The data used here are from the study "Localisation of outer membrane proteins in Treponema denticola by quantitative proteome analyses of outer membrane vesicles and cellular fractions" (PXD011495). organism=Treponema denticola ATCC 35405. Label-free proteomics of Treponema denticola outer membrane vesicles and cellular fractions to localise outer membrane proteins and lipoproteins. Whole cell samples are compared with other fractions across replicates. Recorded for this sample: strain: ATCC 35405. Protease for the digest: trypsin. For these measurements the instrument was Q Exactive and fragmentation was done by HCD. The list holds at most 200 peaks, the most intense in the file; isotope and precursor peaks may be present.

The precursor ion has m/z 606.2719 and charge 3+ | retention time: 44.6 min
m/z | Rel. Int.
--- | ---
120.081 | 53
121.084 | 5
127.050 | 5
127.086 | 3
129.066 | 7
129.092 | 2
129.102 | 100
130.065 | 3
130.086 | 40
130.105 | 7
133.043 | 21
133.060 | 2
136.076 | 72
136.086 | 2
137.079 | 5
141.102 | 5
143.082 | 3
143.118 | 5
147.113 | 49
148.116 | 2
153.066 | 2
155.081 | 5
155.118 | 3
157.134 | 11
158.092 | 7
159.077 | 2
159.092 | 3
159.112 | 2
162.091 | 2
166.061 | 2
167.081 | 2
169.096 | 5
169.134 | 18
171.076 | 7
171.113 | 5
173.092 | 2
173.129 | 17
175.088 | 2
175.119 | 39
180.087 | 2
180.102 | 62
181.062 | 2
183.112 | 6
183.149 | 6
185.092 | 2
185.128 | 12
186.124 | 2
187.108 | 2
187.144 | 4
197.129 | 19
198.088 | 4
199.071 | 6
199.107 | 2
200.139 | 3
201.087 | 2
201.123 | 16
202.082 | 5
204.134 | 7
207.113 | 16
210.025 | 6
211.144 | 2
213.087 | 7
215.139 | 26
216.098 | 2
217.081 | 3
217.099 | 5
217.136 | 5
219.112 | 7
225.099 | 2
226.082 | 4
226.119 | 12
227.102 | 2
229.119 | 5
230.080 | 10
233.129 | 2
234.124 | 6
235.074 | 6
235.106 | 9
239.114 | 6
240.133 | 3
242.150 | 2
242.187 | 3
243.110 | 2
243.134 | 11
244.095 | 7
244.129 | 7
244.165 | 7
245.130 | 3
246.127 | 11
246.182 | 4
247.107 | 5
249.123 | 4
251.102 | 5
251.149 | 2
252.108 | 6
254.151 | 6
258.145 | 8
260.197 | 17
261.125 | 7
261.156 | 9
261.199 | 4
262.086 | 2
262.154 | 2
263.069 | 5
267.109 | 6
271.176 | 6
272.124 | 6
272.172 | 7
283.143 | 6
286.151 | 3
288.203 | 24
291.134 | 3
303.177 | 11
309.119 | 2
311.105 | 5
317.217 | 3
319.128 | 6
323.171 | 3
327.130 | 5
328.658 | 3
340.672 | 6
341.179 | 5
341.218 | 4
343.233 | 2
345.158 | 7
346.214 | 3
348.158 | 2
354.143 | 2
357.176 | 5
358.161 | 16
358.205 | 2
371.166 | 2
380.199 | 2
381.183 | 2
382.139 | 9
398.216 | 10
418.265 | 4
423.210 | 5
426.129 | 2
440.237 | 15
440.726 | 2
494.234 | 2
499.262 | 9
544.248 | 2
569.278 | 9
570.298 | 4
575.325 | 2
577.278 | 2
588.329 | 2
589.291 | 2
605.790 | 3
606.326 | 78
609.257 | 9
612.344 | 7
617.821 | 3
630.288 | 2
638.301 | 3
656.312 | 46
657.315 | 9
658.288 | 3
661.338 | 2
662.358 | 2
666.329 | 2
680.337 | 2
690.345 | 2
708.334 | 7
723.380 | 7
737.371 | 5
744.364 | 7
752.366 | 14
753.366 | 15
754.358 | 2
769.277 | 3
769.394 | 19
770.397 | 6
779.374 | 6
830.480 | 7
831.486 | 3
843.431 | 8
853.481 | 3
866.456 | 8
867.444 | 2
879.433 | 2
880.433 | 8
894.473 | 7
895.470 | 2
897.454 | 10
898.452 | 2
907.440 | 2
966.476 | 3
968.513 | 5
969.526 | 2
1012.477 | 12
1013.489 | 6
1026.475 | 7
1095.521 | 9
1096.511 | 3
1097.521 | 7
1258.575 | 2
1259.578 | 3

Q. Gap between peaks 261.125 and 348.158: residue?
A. The residue mass of serine (S) is 87.032, which matches the gap of 87.033.

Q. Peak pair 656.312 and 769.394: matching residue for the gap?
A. The gap is 113.082, which matches leucine or isoleucine (L/I), residue mass 113.084.

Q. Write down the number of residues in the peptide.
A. It has 14 residues.

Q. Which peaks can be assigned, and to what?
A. 175.119 = y1 +R | 303.177 = y2 +Q | 440.237 = y3 +H | 569.278 = y4 +E | 656.312 = y5 +S | 328.658 = y5 2+ | 769.394 = y6 +I | 897.454 = y7 +Q | 1012.477 = y8 +D | 261.125 = b2 +IM(+15.99) | 348.158 = b3 +S | 658.288 = b5 +FY | 158.092 = y1-NH3 | 286.151 = y2-NH3 | 423.210 = y3-NH3 | 638.301 = y5-H2O | 752.366 = y6-NH3 | 879.433 = y7-H2O | 880.433 = y7-NH3 | 1095.521 = y9-CH4SO | 1258.575 = y10-CH4SO | 197.129 = b2-CH4SO | 233.129 = a2 | 354.143 = internal SEH | 357.176 = internal DQI | 120.081 = immonium F | 136.076 = immonium Y | 121.084 = immonium F isotope | 137.079 = immonium Y isotope | 657.315 = y5 isotope | 770.397 = y6 isotope | 898.452 = y7 isotope | 1013.489 = y8 isotope | 1259.578 = y10-CH4SO isotope

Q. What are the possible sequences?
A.
- IM(+15.99)SFYM(+15.99)DQISEHQR	99%